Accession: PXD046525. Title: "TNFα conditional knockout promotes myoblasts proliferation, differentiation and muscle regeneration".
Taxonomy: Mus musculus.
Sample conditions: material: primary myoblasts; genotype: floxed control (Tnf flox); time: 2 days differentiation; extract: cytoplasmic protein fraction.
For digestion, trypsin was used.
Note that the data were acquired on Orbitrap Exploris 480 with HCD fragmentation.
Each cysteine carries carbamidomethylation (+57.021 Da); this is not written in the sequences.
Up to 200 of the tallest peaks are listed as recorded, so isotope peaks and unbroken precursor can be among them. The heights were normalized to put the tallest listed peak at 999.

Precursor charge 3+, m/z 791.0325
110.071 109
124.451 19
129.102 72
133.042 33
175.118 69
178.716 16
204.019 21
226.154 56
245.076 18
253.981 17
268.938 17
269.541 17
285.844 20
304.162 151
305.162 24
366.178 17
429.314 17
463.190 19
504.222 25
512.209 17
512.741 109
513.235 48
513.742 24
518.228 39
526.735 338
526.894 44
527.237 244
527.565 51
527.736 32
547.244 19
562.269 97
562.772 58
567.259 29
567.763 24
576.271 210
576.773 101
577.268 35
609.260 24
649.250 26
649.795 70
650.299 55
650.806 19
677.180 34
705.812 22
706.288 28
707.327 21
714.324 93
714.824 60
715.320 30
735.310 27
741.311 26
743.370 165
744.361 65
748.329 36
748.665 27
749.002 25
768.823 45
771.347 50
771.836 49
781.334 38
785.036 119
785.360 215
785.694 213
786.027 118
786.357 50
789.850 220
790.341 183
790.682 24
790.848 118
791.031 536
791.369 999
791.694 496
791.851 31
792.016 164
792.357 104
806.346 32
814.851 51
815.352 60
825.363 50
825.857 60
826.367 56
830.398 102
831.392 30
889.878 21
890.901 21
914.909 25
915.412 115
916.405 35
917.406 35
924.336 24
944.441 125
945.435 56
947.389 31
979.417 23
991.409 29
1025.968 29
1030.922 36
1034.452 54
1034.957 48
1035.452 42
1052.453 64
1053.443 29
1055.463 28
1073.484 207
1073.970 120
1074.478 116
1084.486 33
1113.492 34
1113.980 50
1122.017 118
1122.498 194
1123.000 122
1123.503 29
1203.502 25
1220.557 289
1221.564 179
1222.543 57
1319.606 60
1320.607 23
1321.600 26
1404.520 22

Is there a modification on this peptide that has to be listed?
No.

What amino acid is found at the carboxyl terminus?
R, arginine.

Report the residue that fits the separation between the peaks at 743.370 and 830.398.
It works out to 87.028, which fits serine (S) (residue mass 87.032).

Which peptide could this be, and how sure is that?
KPSTEGGEEHVFENSPVQDER
Confidence: very high, 99%

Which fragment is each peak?
791.37 (parent+++ iso1), 791.03 (parent+++), 526.74 (b(10)++), 1220.56 (y(10)), 527.24 (b(10)++ iso1), 785.36 (parent-NH3+++), 785.69 (parent-NH3+++ iso1), 576.27 (b(11)++), 1073.48 (y(9)), 1221.56 (y(10) iso1), 743.37 (y(6)), 304.16 (y(2)), 944.44 (y(8)), 785.04 (parent-H2O+++), 786.03 (parent-NH3+++ iso2), 1122.02 (y(20)++), 1074.48 (y(9) iso1), 915.41 (b(9)), 110.07 (H immonium), 830.40 (y(7)), 576.77 (b(11)++ iso1), 714.32 (b(13)++), 649.80 (b(12)++), 175.12 (y(1)), 1052.45 (b(10)), 815.35 (b(15)++ iso1), 714.82 (b(13)++ iso1), 1319.61 (y(11)), 226.15 (b(2)), 650.30 (b(12)++ iso1), 1034.45 (b(19)++), 814.85 (b(15)++), 786.36 (parent-NH3+++ iso3), 771.35 (b(14)++), 1034.96 (b(19)++ iso1), 1035.45 (b(19)++ iso2), 518.23 (b(10)-NH3++), 748.33 (y(20)+++), 1113.49 (y(20)-NH3++), 527.74 (b(10)++ iso2), 806.35 (b(15)-NH3++), 715.32 (b(13)++ iso2), 567.26 (b(11)-H2O++), 1025.97 (b(19)-NH3++), 1055.46 (y(9)-H2O), 748.67 (y(20)+++ iso1), 1321.60 (y(11) iso2), 914.91 (y(16)++), 1203.50 (y(10)-NH3), 749.00 (y(20)+++ iso2), 567.76 (b(11)-H2O++ iso1), 305.16 (y(2) iso1), 1320.61 (y(11) iso1), 979.42 (y(17)++), 705.81 (b(13)-NH3++), 650.81 (b(12)++ iso2), 547.24 (y(4)), 245.08 (internal-DE), 366.18 (internal-EHV)